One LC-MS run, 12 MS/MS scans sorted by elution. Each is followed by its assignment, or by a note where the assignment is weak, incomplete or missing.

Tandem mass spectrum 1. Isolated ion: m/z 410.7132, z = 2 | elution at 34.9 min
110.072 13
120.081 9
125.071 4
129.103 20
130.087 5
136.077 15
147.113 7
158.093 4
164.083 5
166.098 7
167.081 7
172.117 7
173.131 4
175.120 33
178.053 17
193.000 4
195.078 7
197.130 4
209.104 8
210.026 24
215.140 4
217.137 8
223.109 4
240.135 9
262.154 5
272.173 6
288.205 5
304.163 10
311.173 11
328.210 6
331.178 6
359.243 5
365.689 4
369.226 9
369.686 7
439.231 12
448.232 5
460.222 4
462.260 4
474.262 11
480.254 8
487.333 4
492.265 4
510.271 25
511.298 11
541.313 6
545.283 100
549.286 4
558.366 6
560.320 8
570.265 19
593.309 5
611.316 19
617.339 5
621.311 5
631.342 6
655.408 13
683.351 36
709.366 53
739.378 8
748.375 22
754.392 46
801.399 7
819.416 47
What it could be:
- AHTATYR picked at isotope +1, 90%
Mods: none; Chemical formula: C35H54N12O11; Calculated mass: 818.4035 Da; Bond coverage: 5 of 6; Taxon: Chlamydomonas reinhardtii; Residues the ladder does not order: T5-Y6
Peak assignments:
110.072 Imm-H
136.077 Imm-Y
158.093 y1-17
175.120 y1
209.104 b2
365.689 y6-18(2+)
439.231 y3
510.271 y4
593.309 y5-18
611.316 y5
748.375 y6
819.416 p

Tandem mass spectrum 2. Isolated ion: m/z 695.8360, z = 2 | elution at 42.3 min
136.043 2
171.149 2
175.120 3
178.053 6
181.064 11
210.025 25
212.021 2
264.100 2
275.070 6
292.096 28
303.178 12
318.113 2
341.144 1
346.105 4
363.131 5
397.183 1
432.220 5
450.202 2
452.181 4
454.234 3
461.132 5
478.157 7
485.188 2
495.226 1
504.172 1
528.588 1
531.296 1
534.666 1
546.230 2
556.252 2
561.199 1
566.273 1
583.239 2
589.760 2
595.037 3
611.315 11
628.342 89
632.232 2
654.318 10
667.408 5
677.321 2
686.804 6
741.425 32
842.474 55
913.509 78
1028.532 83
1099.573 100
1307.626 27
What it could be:
- M(diox)QADATLPVEQR, 85%
Mods: dioxidation on M1; Chemical formula: C56H95N17O22S; Calculated mass: 1389.6558 Da; Bond coverage: 9 of 11; Taxon: Chlamydomonas reinhardtii; Residues the ladder does not order: M1-Q2, P8-V9
Peak assignments:
136.043 a1
175.120 y1
264.100 a2
275.070 b2-17
292.096 b2
303.178 y2
346.105 b3-17
363.131 b3
432.220 y3
461.132 b4-17
478.157 b4
611.315 y5-17
628.342 y5
632.232 b6-18
741.425 y6
842.474 y7
913.509 y8
1028.532 y9
1099.573 y10

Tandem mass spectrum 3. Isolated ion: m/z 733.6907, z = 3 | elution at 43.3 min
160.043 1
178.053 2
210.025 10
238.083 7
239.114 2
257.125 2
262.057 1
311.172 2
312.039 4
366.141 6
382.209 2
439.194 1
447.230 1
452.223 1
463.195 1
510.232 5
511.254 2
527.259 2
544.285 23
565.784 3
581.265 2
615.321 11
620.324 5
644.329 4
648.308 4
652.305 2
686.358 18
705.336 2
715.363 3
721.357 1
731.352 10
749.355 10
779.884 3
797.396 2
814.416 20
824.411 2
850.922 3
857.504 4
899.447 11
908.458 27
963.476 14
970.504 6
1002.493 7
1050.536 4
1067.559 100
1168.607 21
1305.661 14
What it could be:
- AAAGQ(deam)HLASAGQPPAMSPGYGTR picked at isotope +2, 20%
- SAAPAEANAGAAAGQGSGRALPM(ox)R picked at isotope +1, 15%
- AAAGQHLASAGQPPAMSPGYGTR picked at isotope +3, 5%
Peak assignments for the first candidate:
510.232 y10-17(2+)
721.357 b8
899.447 y18(2+)

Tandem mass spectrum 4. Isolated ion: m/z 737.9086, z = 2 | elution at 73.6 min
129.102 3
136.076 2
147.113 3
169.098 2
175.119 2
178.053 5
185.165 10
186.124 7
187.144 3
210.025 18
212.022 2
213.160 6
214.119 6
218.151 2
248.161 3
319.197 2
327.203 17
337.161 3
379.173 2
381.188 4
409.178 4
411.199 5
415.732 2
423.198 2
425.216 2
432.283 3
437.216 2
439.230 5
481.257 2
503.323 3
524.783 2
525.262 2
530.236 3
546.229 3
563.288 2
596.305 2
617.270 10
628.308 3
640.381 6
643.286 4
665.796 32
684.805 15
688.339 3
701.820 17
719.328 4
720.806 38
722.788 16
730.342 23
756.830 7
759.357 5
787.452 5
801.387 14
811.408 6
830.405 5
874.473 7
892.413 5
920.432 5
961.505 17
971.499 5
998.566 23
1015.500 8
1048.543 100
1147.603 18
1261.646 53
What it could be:
- IVNVSSSFHALATK picked at isotope +1, 99%
Mods: none; Chemical formula: C66H108N18O20; Calculated mass: 1472.7987 Da; Bond coverage: 12 of 13; Taxon: Chlamydomonas reinhardtii; Residues the ladder does not order: I1-V2
Peak assignments:
129.102 y1-18
147.113 y1
185.165 a2
186.124 internal VN-28
213.160 b2
214.119 internal VN
248.161 y2
319.197 y3
327.203 b3
432.283 y4
481.257 y9(2+)
503.323 y5
524.783 y10(2+)
640.381 y6
787.452 y7
874.473 y8
961.505 y9
971.499 b9
1048.543 y10
1147.603 y11
1261.646 y12

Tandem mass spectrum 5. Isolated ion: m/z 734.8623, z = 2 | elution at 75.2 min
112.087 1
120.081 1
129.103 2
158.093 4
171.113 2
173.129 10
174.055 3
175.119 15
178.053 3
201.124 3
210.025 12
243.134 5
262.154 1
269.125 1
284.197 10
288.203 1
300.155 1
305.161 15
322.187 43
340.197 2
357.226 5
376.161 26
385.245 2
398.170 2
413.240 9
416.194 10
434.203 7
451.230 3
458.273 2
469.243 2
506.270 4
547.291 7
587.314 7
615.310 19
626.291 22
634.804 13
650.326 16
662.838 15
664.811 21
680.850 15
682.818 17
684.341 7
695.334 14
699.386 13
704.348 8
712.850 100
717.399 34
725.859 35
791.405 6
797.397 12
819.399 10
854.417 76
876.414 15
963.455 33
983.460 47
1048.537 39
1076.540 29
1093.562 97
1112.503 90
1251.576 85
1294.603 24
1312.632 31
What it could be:
- TVREEGFGSLW(diox)R, 90%
Mods: dioxidation on W11; Chemical formula: C64H97N19O21; Calculated mass: 1467.7106 Da; Bond coverage: 11 of 11; Taxon: Chlamydomonas reinhardtii; Residues the ladder does not order: none
Peak assignments:
112.087 Imm-R-17
120.081 Imm-F
158.093 y1-17
173.129 a2
175.119 y1
201.124 b2
340.197 b3-17
357.226 b3
376.161 y2-17
469.243 b4-17
506.270 y3
587.314 a5
615.310 b5
626.291 y10-17(2+)
634.804 y10(2+)
650.326 y5
684.341 y11(2+)
725.859 p-18(2+)
791.405 a7
797.397 y6
819.399 b7
854.417 y7
876.414 b8
963.455 b9
983.460 y8
1048.537 a10
1076.540 b10
1112.503 y9
1251.576 y10-17
1294.603 b11

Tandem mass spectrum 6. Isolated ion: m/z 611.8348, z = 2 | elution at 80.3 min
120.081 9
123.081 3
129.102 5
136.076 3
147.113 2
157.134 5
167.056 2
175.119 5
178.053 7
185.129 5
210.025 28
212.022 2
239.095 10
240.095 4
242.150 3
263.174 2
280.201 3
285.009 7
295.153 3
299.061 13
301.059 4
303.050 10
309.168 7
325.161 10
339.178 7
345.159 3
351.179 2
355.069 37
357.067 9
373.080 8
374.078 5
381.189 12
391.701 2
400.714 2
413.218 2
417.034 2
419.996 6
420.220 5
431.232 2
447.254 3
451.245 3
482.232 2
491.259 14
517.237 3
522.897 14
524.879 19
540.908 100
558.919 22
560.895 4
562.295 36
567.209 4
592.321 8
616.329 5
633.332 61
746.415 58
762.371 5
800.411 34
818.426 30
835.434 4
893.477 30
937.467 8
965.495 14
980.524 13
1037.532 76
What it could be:
- LAGSFLAAAASSR picked at isotope +1, 99%
Mods: none; Chemical formula: C53H88N16O17; Calculated mass: 1220.6513 Da; Bond coverage: 9 of 12; Taxon: Chlamydomonas reinhardtii; Residues the ladder does not order: L1-A2, A10-S12
Peak assignments:
120.081 Imm-F
157.134 a2
175.119 y1
185.129 b2
242.150 b3
420.220 y4
491.259 y5
562.295 y6
633.332 y7
746.415 y8
893.477 y9
980.524 y10
1037.532 y11

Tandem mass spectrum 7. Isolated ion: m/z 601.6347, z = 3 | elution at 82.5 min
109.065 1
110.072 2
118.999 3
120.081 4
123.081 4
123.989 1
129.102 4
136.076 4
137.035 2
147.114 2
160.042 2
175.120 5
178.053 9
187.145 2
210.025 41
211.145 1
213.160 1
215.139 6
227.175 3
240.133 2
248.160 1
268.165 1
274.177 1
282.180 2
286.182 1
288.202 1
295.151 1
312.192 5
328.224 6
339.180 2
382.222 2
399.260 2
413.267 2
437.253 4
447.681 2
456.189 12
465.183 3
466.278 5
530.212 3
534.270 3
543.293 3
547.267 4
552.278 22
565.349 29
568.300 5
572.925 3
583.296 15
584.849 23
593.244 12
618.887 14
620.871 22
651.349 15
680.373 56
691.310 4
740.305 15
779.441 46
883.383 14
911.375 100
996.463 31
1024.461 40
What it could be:
- GGGDRQFNGLVDVYRK with a sodium ion in place of a proton (+21.982 Da) (unlocalised), 90%
Taxon: Chlamydomonas reinhardtii
Peak assignments:
120.081 Imm-F
129.102 y1-18
136.076 Imm-Y
147.114 y1
213.160 internal LV
447.681 b9-17(2+)
456.189 b9(2+)
465.183 b5
466.278 y3
534.270 internal DVYR
565.349 y4
593.244 b6
680.373 y5
740.305 b7
779.441 y6
883.383 a9
911.375 b9
996.463 a10
1024.461 b10

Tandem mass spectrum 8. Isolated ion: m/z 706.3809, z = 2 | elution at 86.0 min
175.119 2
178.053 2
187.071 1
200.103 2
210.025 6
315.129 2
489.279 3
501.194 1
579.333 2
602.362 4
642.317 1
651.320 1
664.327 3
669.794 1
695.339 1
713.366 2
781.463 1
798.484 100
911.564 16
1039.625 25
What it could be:
- ADN(deam)AQLPVIGSAVR, 95%
Mods: deamidation on N3; Chemical formula: C60H102N18O21; Calculated mass: 1410.7467 Da; Bond coverage: 7 of 13; Taxon: Chlamydomonas reinhardtii; Residues the ladder does not order: A1-D2, N3-A4, P7-V8, G10-V13
Peak assignments:
175.119 y1
187.071 b2
200.103 internal AQ
315.129 internal N(deam)AQ
489.279 y5
501.194 b5
602.362 y6
781.463 y8-17
798.484 y8
911.564 y9
1039.625 y10

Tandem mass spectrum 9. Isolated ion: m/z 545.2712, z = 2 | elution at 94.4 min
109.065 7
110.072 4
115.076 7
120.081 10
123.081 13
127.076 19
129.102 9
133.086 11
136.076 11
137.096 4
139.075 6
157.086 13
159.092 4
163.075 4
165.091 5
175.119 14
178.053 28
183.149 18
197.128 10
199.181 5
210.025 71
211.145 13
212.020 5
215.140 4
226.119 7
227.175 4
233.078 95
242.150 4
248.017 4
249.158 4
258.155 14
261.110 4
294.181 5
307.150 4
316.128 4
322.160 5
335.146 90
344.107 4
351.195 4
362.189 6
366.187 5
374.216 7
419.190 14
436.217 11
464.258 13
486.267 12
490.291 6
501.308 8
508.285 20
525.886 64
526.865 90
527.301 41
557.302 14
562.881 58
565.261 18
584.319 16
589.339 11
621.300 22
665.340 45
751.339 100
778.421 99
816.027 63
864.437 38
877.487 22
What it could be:
- AGPLWEW(diox)AK, 40%
Peak assignments:
129.102 y1-18
159.092 Imm-W
226.119 b3
419.190 y3-17
436.217 y3
565.261 y4
751.339 y5

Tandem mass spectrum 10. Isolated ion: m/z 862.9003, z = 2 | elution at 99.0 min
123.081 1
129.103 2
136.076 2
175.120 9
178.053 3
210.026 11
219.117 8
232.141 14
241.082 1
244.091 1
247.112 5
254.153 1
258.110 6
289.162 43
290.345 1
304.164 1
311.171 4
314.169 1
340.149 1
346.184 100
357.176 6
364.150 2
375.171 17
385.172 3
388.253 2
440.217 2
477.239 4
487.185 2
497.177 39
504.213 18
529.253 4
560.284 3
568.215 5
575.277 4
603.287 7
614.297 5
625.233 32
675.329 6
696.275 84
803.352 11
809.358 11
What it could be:
- M(ox)VQEVAELIAGAC(triox)GGGR, 90%
Mods: oxidation on M1 and trioxidation on C13; Chemical formula: C68H117N21O27S2; Calculated mass: 1723.7869 Da; Bond coverage: 13 of 16; Taxon: Chlamydomonas reinhardtii; Residues the ladder does not order: M1-V2, A6-L8
Peak assignments:
175.120 y1
219.117 a2
232.141 y2
247.112 b2
258.110 internal QE
289.162 y3
311.171 b3-64
314.169 internal AEL
346.184 y4
357.176 internal VQE
375.171 b3
440.217 b4-64
487.185 b4-17
497.177 y5
504.213 b4
568.215 y6
603.287 b5
625.233 y7
696.275 y8
809.358 y9

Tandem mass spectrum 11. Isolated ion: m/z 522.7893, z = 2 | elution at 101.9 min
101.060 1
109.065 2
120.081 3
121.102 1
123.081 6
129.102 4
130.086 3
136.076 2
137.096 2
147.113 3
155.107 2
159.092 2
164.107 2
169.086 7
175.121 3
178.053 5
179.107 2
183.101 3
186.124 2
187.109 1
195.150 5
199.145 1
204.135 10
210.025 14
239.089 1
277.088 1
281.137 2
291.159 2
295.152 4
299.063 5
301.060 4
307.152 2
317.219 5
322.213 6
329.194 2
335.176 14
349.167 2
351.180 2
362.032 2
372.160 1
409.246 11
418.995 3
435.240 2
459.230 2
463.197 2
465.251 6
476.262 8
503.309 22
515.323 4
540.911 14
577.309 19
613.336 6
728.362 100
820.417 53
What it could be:
- (+26)-PVVSFGDIGK, 90%
Mods: an acetaldehyde adduct on the N-terminus; Calculated mass: 1043.5651 Da; Bond coverage: 6 of 9; Taxon: Chlamydomonas reinhardtii; Residues the ladder does not order: P1-V3, F5-G6
Peak assignments:
120.081 Imm-F
129.102 y1-18
130.086 y1-17
147.113 y1
186.124 y2-18
187.109 y2-17
195.150 a2
204.135 y2
317.219 y3
322.213 b3
409.246 b4
613.336 b6
728.362 b7

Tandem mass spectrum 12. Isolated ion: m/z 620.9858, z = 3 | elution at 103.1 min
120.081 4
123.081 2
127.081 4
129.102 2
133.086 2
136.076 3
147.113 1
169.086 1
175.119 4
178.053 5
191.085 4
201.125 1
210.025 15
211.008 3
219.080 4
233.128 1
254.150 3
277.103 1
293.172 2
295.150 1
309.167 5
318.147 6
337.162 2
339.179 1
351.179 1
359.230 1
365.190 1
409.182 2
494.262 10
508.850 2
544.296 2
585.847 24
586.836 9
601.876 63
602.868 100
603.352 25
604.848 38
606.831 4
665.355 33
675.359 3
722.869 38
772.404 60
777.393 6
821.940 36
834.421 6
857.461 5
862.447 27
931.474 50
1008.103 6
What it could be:
- M(ox)AVVDLERPPAW(ox)FAAR, 70%
Peak assignments:
120.081 Imm-F
175.119 y1
191.085 a2
219.080 b2
254.150 b3-64
318.147 b3
544.296 y9(2+)
665.355 y11(2+)
722.869 y12(2+)
772.404 y13(2+)
821.940 y14(2+)
834.421 y7
857.461 y15(2+)
931.474 y8

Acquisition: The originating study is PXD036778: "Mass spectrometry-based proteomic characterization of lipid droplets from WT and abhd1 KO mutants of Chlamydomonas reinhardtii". The material is from Chlamydomonas reinhardtii. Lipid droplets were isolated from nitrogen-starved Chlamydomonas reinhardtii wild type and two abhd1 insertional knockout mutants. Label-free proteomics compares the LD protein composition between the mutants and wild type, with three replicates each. Conditions of this sample: material: isolated lipid droplets; treatment: nitrogen starvation; genotype: wild type. Proteins were subjected to digestion with trypsin. Instrument | Q Exactive HF.